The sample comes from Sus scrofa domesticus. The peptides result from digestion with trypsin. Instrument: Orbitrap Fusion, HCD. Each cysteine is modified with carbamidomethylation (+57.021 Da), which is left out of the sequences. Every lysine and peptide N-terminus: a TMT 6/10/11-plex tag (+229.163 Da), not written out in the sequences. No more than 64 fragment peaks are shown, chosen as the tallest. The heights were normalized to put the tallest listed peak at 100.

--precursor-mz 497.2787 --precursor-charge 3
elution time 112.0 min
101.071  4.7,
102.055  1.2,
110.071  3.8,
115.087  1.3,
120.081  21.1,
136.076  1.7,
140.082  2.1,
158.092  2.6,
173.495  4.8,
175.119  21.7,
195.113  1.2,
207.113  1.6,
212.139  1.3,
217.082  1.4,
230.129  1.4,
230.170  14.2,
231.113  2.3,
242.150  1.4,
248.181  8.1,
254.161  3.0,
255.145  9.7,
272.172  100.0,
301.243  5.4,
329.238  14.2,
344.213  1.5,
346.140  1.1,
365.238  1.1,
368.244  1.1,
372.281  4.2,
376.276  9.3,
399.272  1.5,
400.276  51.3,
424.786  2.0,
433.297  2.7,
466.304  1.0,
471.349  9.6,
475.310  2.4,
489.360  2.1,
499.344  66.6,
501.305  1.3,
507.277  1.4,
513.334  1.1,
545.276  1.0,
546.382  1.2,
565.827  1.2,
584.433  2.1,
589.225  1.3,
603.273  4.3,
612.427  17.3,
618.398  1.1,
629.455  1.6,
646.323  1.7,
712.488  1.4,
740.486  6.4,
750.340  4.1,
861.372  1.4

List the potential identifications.
- VAVIQFSEDPR (almost certain)

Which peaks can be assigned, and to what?
immonium Q at 101.07, immonium E at 102.06, immonium F at 120.08, y1-NH3 at 158.09, y1 at 175.12, int SE at 217.08, cleaved tag at 230.17, int IQ at 242.15, y2-H2O at 254.16, y2-NH3 at 255.15, y2 at 272.17, a1 at 301.24, b1 at 329.24, a2 at 372.28, b2 at 400.28, a3 at 471.35, b3 at 499.34, a4 at 584.43, y5 at 603.27, b4 at 612.43, a5 at 712.49, b5 at 740.49, y6 at 750.34, y7-NH3 at 861.37

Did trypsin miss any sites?
Missed cleavages: none.

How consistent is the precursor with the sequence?
We calculate m/z 497.2786, so the error is +0.2 ppm.

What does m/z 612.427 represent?
That peak, m/z 612.427, is b4: the first 4 residues (VAVI), charge 1+.

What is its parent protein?
Collagen alpha-3(VI) chain (COL6A3, A0A8D0XST9), residues 1270 to 1280; number of other genes with the same peptide: 97.